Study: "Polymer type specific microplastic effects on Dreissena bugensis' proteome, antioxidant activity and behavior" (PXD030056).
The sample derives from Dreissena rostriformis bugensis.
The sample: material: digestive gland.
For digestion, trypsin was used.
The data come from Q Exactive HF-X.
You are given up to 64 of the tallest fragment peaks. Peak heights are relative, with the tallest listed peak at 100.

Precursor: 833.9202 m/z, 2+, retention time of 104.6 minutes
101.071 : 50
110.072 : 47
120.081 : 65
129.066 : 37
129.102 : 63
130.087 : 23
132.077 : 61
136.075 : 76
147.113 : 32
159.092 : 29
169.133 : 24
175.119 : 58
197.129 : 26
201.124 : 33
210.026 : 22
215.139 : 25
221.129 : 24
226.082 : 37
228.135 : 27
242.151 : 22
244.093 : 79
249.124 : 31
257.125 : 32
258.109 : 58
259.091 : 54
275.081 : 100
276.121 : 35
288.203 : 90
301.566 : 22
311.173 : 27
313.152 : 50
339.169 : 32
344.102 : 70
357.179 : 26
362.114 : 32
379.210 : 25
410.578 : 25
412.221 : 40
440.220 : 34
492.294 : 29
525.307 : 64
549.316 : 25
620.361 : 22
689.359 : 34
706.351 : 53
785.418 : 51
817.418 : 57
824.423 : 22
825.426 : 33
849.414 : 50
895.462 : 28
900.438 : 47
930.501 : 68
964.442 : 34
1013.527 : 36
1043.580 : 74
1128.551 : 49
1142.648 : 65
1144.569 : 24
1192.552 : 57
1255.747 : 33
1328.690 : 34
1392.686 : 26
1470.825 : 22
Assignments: 101.071 [imm Q], 110.072 [imm H], 226.082 [b2-H2O], 244.093 [b2], 258.109 [y2-H2O], 259.091 [y2-NH3], 276.121 [y2], 339.169 [b3-H2O], 357.179 [b3], 440.220 [b4-H2O], 824.423 [y8], 825.426 [precursor-NH3 2+], 895.462 [y9], 900.438 [b9]
Sequence: ENLTSNIAGHLIGAQE
Est. probability: 90%
Close rivals: none found
Calculated monoisotopic mass: 1665.8322 Da | Error: -3.8 ppm | Bonds covered: 6 of 15 | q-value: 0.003 | Observed mass: 1665.826 Da